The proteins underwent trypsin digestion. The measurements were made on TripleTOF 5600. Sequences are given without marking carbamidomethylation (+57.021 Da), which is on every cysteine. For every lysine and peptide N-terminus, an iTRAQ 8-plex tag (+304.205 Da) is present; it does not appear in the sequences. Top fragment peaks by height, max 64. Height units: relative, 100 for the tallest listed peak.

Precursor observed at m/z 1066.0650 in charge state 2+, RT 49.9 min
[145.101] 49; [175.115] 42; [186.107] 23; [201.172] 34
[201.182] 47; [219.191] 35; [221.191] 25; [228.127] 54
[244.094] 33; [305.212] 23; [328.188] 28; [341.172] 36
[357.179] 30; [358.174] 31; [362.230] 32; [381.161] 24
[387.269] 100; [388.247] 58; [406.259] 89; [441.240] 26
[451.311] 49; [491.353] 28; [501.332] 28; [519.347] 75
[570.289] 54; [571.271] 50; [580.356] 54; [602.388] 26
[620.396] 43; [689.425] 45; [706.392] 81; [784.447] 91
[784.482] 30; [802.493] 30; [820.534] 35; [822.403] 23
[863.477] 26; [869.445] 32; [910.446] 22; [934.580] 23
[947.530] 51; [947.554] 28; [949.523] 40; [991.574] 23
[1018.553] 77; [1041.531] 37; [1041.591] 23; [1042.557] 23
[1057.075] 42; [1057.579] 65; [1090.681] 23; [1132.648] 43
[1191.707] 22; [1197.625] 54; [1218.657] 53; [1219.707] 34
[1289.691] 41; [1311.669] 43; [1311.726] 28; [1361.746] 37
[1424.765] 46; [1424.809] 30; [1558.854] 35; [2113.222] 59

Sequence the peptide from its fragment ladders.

Precursor at m/z 1066.0650 and 2+, hence neutral mass 2130.115 Da.

Here is the y series, read from the C-terminus and starting from water plus a proton (19.018):
y? 387.269: +368.251 = a gap that this step does not resolve
y? 706.392: +319.123 = a gap that this step does not resolve
y? 869.445: +163.053 = Y
y? 1041.531: +172.086 = possibly A + T (order not shown)
y? 1197.625: +156.094 = possibly R, or G + V (order not shown)
y? 1311.669: +114.044 = N
y? 1424.765: +113.096 = L/I
Gap between the last y ion and the whole peptide (MH+): 706.36 = a gap that this step does not resolve

Start at 1.007 (a proton) and follow the b series from the N-terminus:
b1 406.259: +405.252 = T with the terminal +304.21
b2 519.347: +113.088 = L/I
b3 620.396: +101.049 = T
b? 991.574: +371.178 = a gap that this step does not resolve
b? 1191.707: +200.133 = possibly L/I + S, or T + V (order not shown)

The complement of y 1424.765 lies 86.97 from b 620.396: S
The complement of y 1197.625 lies 57.07 from b 991.574: G
The complement of y 1041.531 lies 99.03 from b 991.574: V
The complement of y 1041.531 lies 101.11 from b 1191.707: T
The complement of y 869.445 lies 70.98 from b 1191.707: A

From these steps alone: TLTSLNGVTAY[319.123][368.251]. L is written for L/I.

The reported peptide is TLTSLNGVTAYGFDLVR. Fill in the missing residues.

The gap of 319.123 is GFD, calculated 319.117.
The gap of 368.251 is LVR, calculated 368.254.
Calculated mass 2130.163 Da; observed 2130.115 Da.

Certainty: firm
Fragment ions: whole tag (305.212), internal DLV (328.188), y3 (387.269), b1 (406.259), a2 (491.353), b2-H2O (501.332), b2 (519.347), b3-H2O (602.388), b3 (620.396), b4-H2O (689.425), y6 (706.392), b5-H2O (802.493), y16++ (863.477), y7 (869.445), b7 (991.574), y9 (1041.531), p-H2O++ (1057.075), p-NH3++ (1057.579), b9 (1191.707), y11 (1197.625), y12 (1311.669), y13 (1424.765)